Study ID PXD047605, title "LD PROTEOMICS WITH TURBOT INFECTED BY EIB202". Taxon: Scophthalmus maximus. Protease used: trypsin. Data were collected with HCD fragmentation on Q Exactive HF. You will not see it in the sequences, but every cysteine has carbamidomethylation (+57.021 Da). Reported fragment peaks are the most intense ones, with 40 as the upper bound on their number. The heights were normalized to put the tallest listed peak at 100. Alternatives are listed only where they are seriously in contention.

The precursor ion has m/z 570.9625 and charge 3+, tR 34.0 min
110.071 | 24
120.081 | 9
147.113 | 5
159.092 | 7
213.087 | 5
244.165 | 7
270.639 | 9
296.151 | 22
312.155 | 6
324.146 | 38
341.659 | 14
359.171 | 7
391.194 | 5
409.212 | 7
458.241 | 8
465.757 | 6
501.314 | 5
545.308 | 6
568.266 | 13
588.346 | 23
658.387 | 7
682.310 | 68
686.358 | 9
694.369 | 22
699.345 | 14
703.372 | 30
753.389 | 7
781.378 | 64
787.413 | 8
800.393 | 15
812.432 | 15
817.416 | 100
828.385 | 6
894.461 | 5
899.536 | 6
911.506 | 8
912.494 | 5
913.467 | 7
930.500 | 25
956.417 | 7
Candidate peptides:
  HWPFNVINDSTRPK (confidence 99%)
Precursor error: +1.1 ppm | Intensity explained: 84% | Bonds covered: 11 of 13 | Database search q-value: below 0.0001
Peak annotations:
  147.113 y1
  244.165 y2
  501.314 y4
  588.346 y5
  703.372 y6
  817.416 y7
  409.212 y7^2
  930.500 y8
  465.757 y8^2
  694.369 y12^2
  787.413 y13^2
  324.146 b2
  568.266 b4
  682.310 b5
  341.659 b5^2
  781.378 b6
  391.194 b6^2
  894.461 b7
  800.393 y7-17
  912.494 y8-18
  913.467 y8-17
  296.151 a2
  359.171 PFN internal
  458.241 PFNV internal
  110.071 immonium H
  120.081 immonium F
  159.092 immonium W